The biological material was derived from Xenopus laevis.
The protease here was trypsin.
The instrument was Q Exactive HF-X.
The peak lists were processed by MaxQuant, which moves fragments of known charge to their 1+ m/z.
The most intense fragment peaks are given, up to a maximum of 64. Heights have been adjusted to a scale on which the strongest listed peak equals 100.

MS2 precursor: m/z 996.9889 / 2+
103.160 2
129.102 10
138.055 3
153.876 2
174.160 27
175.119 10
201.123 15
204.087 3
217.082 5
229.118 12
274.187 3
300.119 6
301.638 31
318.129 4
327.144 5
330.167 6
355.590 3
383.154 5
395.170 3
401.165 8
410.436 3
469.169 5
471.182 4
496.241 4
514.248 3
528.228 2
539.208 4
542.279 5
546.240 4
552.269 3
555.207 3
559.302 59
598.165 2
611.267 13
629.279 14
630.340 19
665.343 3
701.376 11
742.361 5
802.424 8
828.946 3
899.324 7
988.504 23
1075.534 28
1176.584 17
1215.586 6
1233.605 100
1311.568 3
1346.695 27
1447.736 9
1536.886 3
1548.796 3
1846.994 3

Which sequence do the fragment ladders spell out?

Precursor: m/z 996.9889; charge: 2+; neutral mass: 1991.963 Da.

Here is the y series, read from the C-terminus and starting from water plus a proton (19.018):
y1 175.119: +156.101 = R
y2 274.187: +99.068 = V
y(n) 559.302: +285.115 = a stretch of undetermined residues
y(n) 630.340: +71.038 = A
y(n) 701.376: +71.036 = A
y(n) 802.424: +101.048 = T
y(n) 988.504: +186.080 = W
y(n) 1075.534: +87.030 = S
y(n) 1176.584: +101.050 = T
y(n) 1233.605: +57.021 = G
y(n) 1346.695: +113.090 = L/I
y(n) 1447.736: +101.041 = T
y(n) 1548.796: +101.060 = T
Final y -> MH+: 444.17 = a stretch of undetermined residues

b ions, from the N-terminus, starting at a proton (1.007):
b2 229.118: +228.111 = a gap that may be D + L/I, or E + V, or M + P (this step gives no order)
b3 330.167: +101.049 = T
b5 546.240: +216.073 = a gap that may be D + T, or E + S (this step gives no order)

Between the cleavages of b 330.167 and y 1548.796, by the precursor mass: 115.01 = D

So far the sequence reads <gap 228.111>TDTTLGTSWTAA<gap 285.115>VR, with masses in place of the unread parts. Read L as L or I.

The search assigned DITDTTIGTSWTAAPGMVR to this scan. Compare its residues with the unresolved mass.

228.111 = DI (calculated 228.111)
285.115 = PGM (calculated 285.115)
Total: 1991.962 Da calculated, 1991.963 Da from the precursor.

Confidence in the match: very strong
Fragment matches: 175.119 [y1] | 274.187 [y2] | 559.302 [y5] | 630.340 [y6] | 701.376 [y7] | 802.424 [y8] | 988.504 [y9] | 1075.534 [y10] | 1176.584 [y11] | 1233.605 [y12] | 1346.695 [y13] | 1447.736 [y14] | 1548.796 [y15] | 229.118 [b2] | 330.167 [b3] | 546.240 [b5] | 542.279 [y5-NH3] | 1215.586 [y12-H2O] | 528.228 [b5-H2O] | 629.279 [b6-H2O] | 742.361 [b7-H2O] | 201.123 [a2] | 217.082 [int. TD] | 300.119 [int. TDT-H2O] | 318.129 [int. TDT]